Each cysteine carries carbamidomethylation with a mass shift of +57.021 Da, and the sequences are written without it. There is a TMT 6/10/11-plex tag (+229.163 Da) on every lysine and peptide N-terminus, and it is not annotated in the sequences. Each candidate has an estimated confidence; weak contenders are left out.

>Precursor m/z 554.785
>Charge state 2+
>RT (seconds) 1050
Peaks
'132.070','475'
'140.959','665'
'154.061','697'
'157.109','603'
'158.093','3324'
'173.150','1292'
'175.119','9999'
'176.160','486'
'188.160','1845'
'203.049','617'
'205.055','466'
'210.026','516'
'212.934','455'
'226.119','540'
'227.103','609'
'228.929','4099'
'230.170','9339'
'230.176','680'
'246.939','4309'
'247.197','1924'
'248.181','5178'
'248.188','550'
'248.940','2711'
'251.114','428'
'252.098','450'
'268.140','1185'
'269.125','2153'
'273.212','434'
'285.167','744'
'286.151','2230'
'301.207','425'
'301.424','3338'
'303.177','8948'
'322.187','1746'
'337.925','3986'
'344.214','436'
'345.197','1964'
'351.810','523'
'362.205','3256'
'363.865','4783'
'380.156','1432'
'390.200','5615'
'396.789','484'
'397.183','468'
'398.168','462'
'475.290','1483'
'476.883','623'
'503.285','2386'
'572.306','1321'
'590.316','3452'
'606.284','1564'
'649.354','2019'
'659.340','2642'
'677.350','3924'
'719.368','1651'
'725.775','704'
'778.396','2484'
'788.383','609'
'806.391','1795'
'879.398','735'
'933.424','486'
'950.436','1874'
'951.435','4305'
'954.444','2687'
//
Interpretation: CLSSEQR 0.99
Molecular formula: C41[13C]4H78N13[15N]O16S
Matched intensity: 52%
Protein: Sorbin and SH3 domain containing 1 (Sorbs1, A0A5F8MPJ2)
Location: 1057-1063
Organism: Mus musculus
Observed mass: 1107.555 Da
What each peak is: y_1 = 175.119; cleaved tag = 230.170; y_2 = 303.177; b_1 = 390.200; b_4 = 677.350; b_3 = 590.316; y_1-NH3 = 158.093; a_1 = 362.205; b_4-H2O = 659.340; a_5 = 778.396; b_2 = 503.285; y_2-NH3 = 286.151; a_4 = 649.354; b_5 = 806.391; y_6 = 719.368; y_5 = 606.284; a_2 = 475.290; b_3-H2O = 572.306; y_2-H2O = 285.167; b_5-H2O = 788.383; y_1-H2O = 157.109

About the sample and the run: The sample was sourced from Mus musculus. Recorded for this sample: run type: fraction series; material: hippocampus; time: 12 months of age; extract: RIPA-insoluble fraction (8 M urea, 2% SDS); tmt mix: wild type and N40K transgenic; fraction: 32. Proteolysis: trypsin. Instrument: Q Exactive HF; fragmentation: HCD.